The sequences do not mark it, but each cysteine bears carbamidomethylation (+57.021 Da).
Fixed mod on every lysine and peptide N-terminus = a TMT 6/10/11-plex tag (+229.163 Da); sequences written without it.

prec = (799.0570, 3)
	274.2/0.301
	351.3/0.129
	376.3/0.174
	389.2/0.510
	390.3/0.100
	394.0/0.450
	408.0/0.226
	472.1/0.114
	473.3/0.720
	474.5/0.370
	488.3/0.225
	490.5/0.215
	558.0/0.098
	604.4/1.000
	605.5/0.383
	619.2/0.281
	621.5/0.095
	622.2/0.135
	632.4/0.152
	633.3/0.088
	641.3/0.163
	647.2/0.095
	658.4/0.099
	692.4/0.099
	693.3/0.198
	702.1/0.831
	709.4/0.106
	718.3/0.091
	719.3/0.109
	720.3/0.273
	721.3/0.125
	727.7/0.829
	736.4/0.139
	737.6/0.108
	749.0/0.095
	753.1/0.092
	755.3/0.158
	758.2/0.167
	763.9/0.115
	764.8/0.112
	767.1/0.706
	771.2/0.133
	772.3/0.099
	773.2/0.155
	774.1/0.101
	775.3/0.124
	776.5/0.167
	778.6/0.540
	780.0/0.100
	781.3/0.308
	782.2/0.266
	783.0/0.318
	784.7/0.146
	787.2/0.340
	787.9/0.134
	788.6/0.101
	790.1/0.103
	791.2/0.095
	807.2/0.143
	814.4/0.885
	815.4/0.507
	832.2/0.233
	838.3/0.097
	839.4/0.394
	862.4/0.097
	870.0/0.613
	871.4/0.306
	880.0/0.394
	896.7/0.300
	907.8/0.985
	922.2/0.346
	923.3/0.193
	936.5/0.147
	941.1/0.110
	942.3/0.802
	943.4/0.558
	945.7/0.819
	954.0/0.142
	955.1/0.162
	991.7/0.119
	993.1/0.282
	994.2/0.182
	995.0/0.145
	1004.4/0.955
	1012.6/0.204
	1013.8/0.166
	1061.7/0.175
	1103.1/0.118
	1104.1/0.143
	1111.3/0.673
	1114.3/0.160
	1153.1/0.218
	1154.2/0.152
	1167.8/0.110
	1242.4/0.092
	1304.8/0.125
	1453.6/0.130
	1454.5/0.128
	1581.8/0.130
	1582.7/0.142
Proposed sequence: FINPIQN[Deamidated]GQCADSTMVDVR (prob. 0.90) / FINPIQ[Deamidated]NGQCADSTMVDVR (prob. 0.05)
The fragments leave the site open.
Mods: deamidation on N7 | Molecular formula: C98[13C]4H164N27[15N]O34S2 | Precursor error: -0.8 ppm | Matched intensity: 44% | Bond coverage: 13 of 18 | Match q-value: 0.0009 | From protein: Transcriptional regulator ATRX (ATRX, P46100) | Protein positions: 1780-1798 | Observed mass: 2394.149 Da | Stretches of unproven order: F1-N3, P4-I5, N7-G8, M15-V16
Assigned peaks (top candidate): y2+ +VR at 274.2, y3+ +D at 389.2, y5+ +MV at 619.2, y6+ +T at 720.3, y7+ +S at 807.2, y8+ +D at 922.2, y11++ +QCA at 641.3, y13+ +N[Deamidated]G at 1453.6, y13++ at 727.7, y16++ +PIQ at 896.7, b3+ +FIN at 604.4, b5+ +PI at 814.4, b6+ +Q at 942.3, b8+ +N[Deamidated]G at 1114.3, b9+ +Q at 1242.4, b10++ +C at 702.1, b13++ +ADS at 838.3, b16++ +TMV at 1004.4, b17++ +D at 1061.7, b18++ +V at 1111.3, b14-H2O++ at 880.0, y4+ or y9-H2O++ at 488.3, y3+ M+1 at 390.3, b3+ M+1 at 605.5, y6+ M+1 at 721.3, b5+ M+1 at 815.4, y8+ M+1 at 923.3, b6+ M+1 at 943.4, y13+ M+1 at 1454.5

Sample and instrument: Sample: Homo sapiens. The sample: run type: fraction series; material: hiPSC-derived pancreatic endocrine cells and adult pancreatic islets (mixed in TMT pool); extract: basic pH reversed-phase peptide fraction. Protein cleavage by trypsin. Acquired on Orbitrap Fusion with CID. Fragment tolerance: 0.5 m/z.